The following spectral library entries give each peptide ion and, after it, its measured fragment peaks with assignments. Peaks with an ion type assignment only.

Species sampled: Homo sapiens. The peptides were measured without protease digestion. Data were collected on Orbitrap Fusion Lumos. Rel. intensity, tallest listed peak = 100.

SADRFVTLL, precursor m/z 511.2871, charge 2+
```
890.471|69% <b(8)>
872.460|13% <b(8)-H2O>
863.493|6% <y(7)>
862.478|22% <a(8)>
777.387|100% <b(7)>
759.377|84% <b(7)-H2O>
749.393|12% <a(7)>
676.341|28% <b(6)>
648.347|24% <a(6)>
577.272|7% <b(5)>
430.204|5% <b(4)>
389.196|6% <b(7)^2>
245.185|18% <y(2)>
215.138|10% <internal TL>
187.143|8% <internal TL-CO>
159.076|4% <b(2)>
132.102|25% <y(1)>
131.081|4% <a(2)>
120.080|3% <imm. F>
```
Confidence: 99%